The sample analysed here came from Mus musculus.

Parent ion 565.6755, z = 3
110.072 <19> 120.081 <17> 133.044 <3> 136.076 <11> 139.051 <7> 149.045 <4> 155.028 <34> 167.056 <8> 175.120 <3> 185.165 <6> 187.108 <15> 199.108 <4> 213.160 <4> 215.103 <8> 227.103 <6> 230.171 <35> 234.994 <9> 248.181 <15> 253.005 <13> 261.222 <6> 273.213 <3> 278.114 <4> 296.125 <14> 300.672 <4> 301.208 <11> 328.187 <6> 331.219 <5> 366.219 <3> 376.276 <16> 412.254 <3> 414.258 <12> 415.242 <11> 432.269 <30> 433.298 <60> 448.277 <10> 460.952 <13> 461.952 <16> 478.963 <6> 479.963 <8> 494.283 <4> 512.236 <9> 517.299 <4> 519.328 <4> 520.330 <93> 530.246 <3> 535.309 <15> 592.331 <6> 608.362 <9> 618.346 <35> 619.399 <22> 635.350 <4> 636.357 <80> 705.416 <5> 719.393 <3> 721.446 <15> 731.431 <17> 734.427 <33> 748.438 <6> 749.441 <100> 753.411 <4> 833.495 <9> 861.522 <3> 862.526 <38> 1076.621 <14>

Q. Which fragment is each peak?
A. y1 +K[TMT6plex] at 376.276; y2 +G at 433.298; y3 +S at 520.330; y4 +V at 619.399; y5 +N[Deamidated] at 734.427; y6 +V at 833.495; b1 +[TMT6plex]-A at 301.208; b2 +F at 448.277; b3 +S at 535.309; b4 +T at 636.357; b5 +L at 749.441; b6 +L at 862.526; b8 +VN[Deamidated] at 1076.621; b3-H2O at 517.299; b4-H2O at 618.346; b5-H2O at 731.431; a1 at 273.213; a4 at 608.362; a5 at 721.446; int(LV-CO) at 185.165; int(VS) at 187.108; int(LV) at 213.160; int(VN[Deamidated]) at 215.103; int(LVN[Deamidated]) at 328.187; immonium F at 120.081; cleaved tag at 230.171

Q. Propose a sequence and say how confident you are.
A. [TMT6plex]-AFSTLLVN[Deamidated]VSGK[TMT6plex]
Assignment confidence: 0.99
Could also be: none

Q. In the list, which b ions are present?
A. b1, b2, b3, b4, b5, b6 and b8.

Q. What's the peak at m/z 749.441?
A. m/z 749.441 corresponds to b5, i.e. the first 5 residues (AFSTL), charge 1+.